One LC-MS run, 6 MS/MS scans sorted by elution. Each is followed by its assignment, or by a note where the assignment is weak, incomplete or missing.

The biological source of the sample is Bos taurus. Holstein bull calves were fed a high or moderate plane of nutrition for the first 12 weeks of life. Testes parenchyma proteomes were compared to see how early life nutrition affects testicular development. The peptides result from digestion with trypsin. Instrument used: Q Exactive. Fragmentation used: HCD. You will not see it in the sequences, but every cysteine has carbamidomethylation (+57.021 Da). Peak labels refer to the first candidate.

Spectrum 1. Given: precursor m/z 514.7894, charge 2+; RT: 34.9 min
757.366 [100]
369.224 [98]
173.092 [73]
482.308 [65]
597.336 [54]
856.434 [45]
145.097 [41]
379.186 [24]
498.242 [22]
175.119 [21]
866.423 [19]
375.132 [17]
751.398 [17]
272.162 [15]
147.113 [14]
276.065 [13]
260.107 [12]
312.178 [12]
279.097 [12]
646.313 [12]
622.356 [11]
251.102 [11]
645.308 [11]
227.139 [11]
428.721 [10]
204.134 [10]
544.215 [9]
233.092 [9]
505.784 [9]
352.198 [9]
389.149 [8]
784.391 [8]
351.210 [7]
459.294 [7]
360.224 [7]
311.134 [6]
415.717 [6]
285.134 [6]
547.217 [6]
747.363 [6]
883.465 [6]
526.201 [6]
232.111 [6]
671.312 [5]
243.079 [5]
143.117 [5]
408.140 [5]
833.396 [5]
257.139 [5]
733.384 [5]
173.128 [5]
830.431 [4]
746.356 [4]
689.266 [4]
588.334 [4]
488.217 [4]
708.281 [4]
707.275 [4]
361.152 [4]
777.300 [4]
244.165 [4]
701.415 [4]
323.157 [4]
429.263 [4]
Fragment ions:
ion	m/z
y1+ +K	147.113
y5+	588.334
y6+ +L	701.415
y6++	351.210
b3-NH3+	311.134
precursor-H2O++	505.784
Plausible peptides:
* QAQLQEALK | possible, 50%
Precursor neutral mass: 1027.564 Da
Apparently also in the isolation window: HFDGSYSTFGEHR [z=3] - y1+ 175.119, b2+ 285.134, y2+ 312.178, y4+ 498.242, b5+ 544.215, y5+ 645.308, b6+ 707.275, y6+ 746.356, y7+ 833.396

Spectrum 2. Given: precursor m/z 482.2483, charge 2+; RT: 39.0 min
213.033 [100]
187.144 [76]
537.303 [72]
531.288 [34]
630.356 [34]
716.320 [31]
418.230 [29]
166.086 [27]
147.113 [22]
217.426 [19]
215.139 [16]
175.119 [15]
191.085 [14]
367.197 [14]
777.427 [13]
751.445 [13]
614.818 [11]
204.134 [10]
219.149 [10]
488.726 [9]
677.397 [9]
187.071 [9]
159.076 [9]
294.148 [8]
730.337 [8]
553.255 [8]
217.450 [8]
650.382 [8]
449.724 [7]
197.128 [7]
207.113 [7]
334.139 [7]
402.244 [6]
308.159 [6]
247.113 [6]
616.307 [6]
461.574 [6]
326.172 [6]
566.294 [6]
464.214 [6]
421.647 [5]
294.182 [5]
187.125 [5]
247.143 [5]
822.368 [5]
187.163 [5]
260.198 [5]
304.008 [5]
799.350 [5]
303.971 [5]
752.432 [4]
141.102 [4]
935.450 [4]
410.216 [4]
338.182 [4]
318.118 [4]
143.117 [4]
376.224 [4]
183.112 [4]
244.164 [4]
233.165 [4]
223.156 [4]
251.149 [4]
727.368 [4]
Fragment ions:
ion	m/z
y1+ +R	175.119
y3+ +QV	402.244
y4+ +E	531.288
y5+ +V	630.356
y6+ +F	777.427
b2+ +DA	187.071
b3+ +F	334.139
a2+	159.076
Plausible peptides:
* DAFVEQVR | confident, 99%
Monoisotopic mass: 962.4821 Da | Species: Bos taurus | Precursor neutral mass: 962.482 Da

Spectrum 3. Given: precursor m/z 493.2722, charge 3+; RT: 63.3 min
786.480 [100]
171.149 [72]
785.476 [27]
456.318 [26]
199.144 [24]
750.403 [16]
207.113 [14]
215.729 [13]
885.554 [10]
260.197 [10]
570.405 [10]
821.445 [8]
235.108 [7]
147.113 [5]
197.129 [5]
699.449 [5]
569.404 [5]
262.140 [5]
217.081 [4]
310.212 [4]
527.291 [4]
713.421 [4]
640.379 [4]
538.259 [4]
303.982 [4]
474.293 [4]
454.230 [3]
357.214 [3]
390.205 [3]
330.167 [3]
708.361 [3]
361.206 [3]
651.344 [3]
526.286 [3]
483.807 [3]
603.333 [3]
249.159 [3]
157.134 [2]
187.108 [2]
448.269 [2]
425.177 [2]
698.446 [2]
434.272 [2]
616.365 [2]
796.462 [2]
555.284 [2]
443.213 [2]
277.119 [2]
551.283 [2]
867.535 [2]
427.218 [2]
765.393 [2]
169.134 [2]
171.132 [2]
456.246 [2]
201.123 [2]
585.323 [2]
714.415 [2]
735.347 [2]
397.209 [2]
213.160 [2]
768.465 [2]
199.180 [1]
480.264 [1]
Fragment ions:
ion	m/z
y1+ +K	147.113
y2+ +L	260.197
y6+	616.365
y7+ +P	713.421
y7++	357.214
b4+	425.177
b5+ +L	538.259
b6+ +I	651.344
b7+ +N	765.393
Plausible peptides:
* GTHELINPGIADLK | probable, 90%
Monoisotopic mass: 1476.7936 Da | Species: Bos taurus | Precursor neutral mass: 1476.795 Da

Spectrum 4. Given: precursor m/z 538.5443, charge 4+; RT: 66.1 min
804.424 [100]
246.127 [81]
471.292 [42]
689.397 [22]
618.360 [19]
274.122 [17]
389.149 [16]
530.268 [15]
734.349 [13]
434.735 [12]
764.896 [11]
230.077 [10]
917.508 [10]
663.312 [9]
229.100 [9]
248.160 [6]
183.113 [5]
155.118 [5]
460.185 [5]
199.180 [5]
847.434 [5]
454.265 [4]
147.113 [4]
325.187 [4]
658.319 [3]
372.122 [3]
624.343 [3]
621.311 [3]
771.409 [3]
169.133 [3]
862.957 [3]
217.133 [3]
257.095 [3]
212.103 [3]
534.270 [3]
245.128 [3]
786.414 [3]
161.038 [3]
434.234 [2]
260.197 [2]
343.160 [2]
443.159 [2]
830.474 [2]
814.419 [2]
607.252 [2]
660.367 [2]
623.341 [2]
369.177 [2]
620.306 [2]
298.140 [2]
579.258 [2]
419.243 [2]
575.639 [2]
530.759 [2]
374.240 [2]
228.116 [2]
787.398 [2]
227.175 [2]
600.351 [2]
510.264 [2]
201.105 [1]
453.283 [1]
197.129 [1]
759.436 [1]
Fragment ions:
ion	m/z
y1+ +K	147.113
y12++	764.896
y12+++	510.264
y14++ +PV	862.957
y14+++	575.639
b2+ +II	227.175
a2+	199.180
Plausible peptides:
* IIEAPVPEREIEEIKEEK | probable, 90%
Monoisotopic mass: 2150.1471 Da | Precursor neutral mass: 2150.148 Da
Apparently also in the isolation window: DNLAEDIMR [z=2] - b2+ 230.077, b3+ 343.160, y3+ 419.243, y4+ 534.270, y5+ 663.312, y6+ 734.349, y7+ 847.434

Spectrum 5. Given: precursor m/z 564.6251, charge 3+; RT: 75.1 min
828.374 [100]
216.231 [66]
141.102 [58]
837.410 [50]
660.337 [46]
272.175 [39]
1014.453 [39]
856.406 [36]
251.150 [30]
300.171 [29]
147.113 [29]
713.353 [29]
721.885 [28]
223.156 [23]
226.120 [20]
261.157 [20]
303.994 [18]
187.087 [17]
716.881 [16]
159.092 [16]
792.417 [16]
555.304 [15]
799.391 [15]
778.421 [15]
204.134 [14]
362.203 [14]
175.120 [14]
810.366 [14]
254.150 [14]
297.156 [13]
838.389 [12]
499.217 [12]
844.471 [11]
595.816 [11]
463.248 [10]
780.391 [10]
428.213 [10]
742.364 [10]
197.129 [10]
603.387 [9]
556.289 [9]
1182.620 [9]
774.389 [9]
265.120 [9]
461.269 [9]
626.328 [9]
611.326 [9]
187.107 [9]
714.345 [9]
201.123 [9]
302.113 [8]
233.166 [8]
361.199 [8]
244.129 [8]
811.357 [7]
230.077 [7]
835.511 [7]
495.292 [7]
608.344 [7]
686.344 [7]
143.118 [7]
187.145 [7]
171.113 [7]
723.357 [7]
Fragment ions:
ion	m/z
y1+ +K	147.113
y2+ +G	204.134
y5+ +TGV	461.269
y6+ +F	608.344
y7+ +D	723.357
y8+ +G	780.391
y9+ +G	837.410
b8+	742.364
y2-NH3+	187.107
b4-H2O+	297.156
b6-H2O+	495.292
Plausible peptides:
* GASVVVNDLGGDFTGVGK | probable, 90%
Monoisotopic mass: 1690.8526 Da | Species: Bos taurus | Precursor neutral mass: 1690.853 Da

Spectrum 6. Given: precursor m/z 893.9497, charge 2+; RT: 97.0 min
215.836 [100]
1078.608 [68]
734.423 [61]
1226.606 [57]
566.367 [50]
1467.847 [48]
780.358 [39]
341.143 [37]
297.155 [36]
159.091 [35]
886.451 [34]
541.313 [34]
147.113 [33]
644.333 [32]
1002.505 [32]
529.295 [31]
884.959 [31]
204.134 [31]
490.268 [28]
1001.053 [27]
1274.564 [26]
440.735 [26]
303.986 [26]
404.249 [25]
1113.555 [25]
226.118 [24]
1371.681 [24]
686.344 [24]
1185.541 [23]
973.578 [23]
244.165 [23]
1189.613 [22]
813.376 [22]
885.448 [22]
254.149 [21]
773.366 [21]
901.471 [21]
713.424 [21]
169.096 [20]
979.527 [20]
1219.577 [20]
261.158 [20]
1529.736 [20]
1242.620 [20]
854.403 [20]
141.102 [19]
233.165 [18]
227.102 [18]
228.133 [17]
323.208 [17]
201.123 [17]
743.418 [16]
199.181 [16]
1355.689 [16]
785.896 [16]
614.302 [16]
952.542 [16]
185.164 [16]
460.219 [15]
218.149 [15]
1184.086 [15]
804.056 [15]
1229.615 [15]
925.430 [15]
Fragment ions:
ion	m/z
y1+ +K	147.113
y5+	529.295
y7+ +ED	773.366
y8+ +L	886.451
y11+ +ENL	1242.620
imm W	159.091
Plausible peptides:
* WASSLENLLEDPEGVK | probable, 90%
Monoisotopic mass: 1785.8785 Da | Species: Bos taurus | Precursor neutral mass: 1785.885 Da